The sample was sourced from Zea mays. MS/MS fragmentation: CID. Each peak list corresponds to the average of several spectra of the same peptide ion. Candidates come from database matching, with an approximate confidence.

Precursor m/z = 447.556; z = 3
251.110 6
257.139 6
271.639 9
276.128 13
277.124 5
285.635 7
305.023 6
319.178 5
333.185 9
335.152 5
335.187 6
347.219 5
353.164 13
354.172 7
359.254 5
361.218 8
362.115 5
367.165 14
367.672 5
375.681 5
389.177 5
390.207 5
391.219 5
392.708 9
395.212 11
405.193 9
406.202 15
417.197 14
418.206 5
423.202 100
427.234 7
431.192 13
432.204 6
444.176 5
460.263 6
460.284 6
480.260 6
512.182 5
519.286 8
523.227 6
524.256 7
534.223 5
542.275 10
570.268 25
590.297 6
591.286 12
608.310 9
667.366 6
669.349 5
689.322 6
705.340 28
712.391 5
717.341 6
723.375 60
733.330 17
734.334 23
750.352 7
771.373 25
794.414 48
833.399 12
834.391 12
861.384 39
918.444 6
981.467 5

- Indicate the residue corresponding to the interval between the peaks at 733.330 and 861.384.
  Here the gap is 128.054, a match for glutamine (Q) with its residue mass of 128.059.

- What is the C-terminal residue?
  That is lysine (K).

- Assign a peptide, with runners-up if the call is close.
  REHFYQFWK
Chance of being right: 99%

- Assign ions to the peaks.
  y2 at 333.185, y3 at 480.260, y4 at 608.310, y5 at 771.373, y6 at 918.444, b3 at 423.202, b4 at 570.268, b4^2 at 285.635, b5 at 733.330, b5^2 at 367.165, b6 at 861.384, b6^2 at 431.192, y4-H2O at 590.297, y4-NH3 at 591.286, b3-H2O at 405.193, b4-NH3^2 at 277.124, a3 at 395.212, a4 at 542.275, a5 at 705.340, a6 at 833.399, b5^2 isotope at 367.672, a6 isotope at 834.391

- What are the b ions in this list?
  b3, b4, b5 and b6.

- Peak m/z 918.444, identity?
  m/z 918.444 is assigned as y6, that is, the last 6 residues (FYQFWK), charge 1+.

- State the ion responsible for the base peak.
  Identity of m/z 423.202: b3 - the first 3 residues (REH), charge 1+.